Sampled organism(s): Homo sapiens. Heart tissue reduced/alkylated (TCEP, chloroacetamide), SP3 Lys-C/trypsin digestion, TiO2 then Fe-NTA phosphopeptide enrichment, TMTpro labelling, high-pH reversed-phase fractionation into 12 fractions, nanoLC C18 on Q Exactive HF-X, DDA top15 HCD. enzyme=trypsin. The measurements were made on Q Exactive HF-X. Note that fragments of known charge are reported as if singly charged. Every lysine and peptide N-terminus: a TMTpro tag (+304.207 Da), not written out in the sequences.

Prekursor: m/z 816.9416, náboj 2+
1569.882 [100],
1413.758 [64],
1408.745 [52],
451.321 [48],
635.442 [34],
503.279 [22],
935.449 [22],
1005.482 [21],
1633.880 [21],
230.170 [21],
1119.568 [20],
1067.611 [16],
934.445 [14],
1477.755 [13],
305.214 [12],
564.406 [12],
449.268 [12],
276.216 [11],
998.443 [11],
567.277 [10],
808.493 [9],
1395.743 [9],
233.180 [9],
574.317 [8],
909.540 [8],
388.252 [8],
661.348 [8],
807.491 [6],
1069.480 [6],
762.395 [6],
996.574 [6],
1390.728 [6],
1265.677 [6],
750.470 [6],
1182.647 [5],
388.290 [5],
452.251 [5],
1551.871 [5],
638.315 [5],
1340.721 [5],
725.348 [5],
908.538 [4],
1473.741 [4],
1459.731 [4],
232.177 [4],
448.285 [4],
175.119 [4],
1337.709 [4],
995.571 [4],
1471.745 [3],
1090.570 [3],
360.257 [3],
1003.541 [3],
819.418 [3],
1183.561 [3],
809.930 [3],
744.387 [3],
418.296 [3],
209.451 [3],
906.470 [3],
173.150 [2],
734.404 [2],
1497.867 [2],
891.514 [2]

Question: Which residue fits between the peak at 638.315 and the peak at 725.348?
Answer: The spacing of 87.033 matches serine (S), whose residue mass is 87.032.

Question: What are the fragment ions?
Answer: 451.32 y1; 564.41 y2; 635.44 y3; 750.47 y4; 807.49 y5; 908.54 y6; 995.57 y7; 452.25 b1; 567.28 b2; 638.32 b3; 725.35 b4; 998.44 b7; 1069.48 b8; 891.51 y6-NH3; 503.28 b2-CH4SO; 574.32 b3-CH4SO; 661.35 b4-CH4SO; 762.40 b5-CH4SO; 819.42 b6-CH4SO; 934.45 b7-CH4SO; 1005.48 b8-CH4SO; 305.21 whole tag

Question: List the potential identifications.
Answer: M(ox)DASTGDAIK (confidence 0.99)